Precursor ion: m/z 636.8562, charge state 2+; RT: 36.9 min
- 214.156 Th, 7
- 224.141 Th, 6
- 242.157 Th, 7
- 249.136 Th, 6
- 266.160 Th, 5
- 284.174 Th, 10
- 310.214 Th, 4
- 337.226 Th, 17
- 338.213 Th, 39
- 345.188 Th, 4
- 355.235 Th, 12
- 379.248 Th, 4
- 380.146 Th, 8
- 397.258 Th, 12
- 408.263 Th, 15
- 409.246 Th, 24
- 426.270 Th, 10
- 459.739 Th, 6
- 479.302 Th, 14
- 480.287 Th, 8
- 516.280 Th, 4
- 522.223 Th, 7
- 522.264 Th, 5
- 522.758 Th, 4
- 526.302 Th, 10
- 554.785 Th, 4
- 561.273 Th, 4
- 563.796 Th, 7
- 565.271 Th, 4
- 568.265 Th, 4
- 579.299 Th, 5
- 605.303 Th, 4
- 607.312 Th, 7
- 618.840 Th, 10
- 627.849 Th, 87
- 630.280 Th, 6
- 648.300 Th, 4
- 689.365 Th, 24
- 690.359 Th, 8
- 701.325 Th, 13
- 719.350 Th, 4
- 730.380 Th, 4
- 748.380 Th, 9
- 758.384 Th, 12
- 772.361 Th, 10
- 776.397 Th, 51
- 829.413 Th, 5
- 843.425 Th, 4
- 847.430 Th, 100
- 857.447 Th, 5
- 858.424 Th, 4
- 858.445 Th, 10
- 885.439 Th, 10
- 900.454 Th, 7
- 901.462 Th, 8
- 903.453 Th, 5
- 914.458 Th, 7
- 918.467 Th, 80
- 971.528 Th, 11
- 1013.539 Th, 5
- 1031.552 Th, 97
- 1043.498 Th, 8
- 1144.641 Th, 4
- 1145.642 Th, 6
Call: QILAASYELHK [99%]
Calculated monoisotopic mass: 1271.6874 Da | Mass error: +8.2 ppm | Neutral mass: 1271.698 Da | Termini: one end was not made by the enzyme | Order taken from the database: none
Marked peaks:
m/z 214.156: a2+
m/z 224.141: b2-H2O+
m/z 284.174: y2+
m/z 337.226: b3-H2O+
m/z 338.213: b3-NH3+
m/z 345.188: y5++
m/z 355.235: b3+
m/z 379.248: y3-H2O+
m/z 380.146: int SYE
m/z 397.258: y3+
m/z 408.263: b4-H2O+
m/z 409.246: b4-NH3+
m/z 426.270: b4+
m/z 459.739: y8++
m/z 479.302: b5-H2O+
m/z 480.287: b5-NH3+
m/z 516.280: y9++
m/z 526.302: y4+
m/z 563.796: b10++
m/z 627.849: precursor-H2O++
m/z 689.365: y5+
m/z 730.380: b7-NH3+
m/z 758.384: y6-H2O+
m/z 776.397: y6+
m/z 829.413: y7-H2O+
m/z 847.430: y7+
m/z 858.445: b8-H2O+
m/z 900.454: y8-H2O+
m/z 901.462: y8-H2O+ isotope
m/z 918.467: y8+
m/z 971.528: b9-H2O+
m/z 1013.539: y9-H2O+
m/z 1031.552: y9+
m/z 1144.641: y10+

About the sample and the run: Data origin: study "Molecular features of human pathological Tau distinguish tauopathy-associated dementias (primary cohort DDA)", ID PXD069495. The sample under study is from Homo sapiens. Proteins were subjected to digestion with trypsin. Recorded on timsTOF Pro.